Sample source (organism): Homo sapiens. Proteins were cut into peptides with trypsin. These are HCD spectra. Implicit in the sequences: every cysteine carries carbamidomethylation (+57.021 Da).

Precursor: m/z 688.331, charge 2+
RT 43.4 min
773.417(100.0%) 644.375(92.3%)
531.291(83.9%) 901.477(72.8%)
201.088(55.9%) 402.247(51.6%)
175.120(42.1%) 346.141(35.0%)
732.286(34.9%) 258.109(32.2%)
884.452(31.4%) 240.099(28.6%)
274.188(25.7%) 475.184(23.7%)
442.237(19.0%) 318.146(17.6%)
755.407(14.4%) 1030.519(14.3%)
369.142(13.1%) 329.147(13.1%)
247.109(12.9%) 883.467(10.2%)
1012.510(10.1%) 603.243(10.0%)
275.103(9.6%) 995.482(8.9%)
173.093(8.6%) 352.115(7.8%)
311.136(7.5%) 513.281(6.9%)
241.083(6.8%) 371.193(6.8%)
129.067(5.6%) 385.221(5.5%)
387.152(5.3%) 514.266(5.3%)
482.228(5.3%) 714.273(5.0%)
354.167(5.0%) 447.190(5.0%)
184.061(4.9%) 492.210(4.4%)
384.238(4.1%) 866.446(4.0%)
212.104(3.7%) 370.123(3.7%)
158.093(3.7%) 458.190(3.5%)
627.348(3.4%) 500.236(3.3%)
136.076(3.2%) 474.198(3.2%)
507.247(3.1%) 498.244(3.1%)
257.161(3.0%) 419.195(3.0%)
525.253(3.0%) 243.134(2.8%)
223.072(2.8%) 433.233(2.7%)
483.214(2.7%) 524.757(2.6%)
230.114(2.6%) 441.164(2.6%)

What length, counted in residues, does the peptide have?
It has 11 residues.

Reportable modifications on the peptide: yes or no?
Yes. Present: cyclisation to pyroglutamate on the N-terminus.

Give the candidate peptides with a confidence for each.
(-17.03)-QYAEQELEQVR
ID confidence: 99%

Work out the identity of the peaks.
136.08	immonium Y
158.09	y(1)-NH3
173.09	int AE-CO
175.12	y(1)
201.09	int AE
230.11	int EQ-CO
240.10	int EQ-H2O
243.13	int EL
247.11	a(2)
257.16	y(2)-NH3
258.11	int EQ
274.19	y(2)
275.10	b(2)
311.14	int AEQ-H2O
318.15	a(3)
329.15	int AEQ
346.14	b(3)
369.14	int EQE-H2O
371.19	int QEL
384.24	y(3)-H2O
385.22	y(3)-NH3
387.15	int EQE
402.25	y(3)
442.24	y(7)-H2O^2+
447.19	a(4)
458.19	int AEQE
475.18	b(4)
492.21	int YAEQ
500.24	int EQEL
507.25	y(8)-NH3^2+
513.28	y(4)-H2O
514.27	y(4)-NH3
531.29	y(4)
603.24	b(5)
627.35	y(5)-NH3
644.38	y(5)
714.27	b(6)-H2O
732.29	b(6)
755.41	y(6)-H2O
773.42	y(6)
883.47	y(7)-H2O
884.45	y(7)-NH3
901.48	y(7)
1012.51	y(8)-H2O
1030.52	y(8)

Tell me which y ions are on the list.
y1, y2, y3, y4, y5, y6, y7 and y8.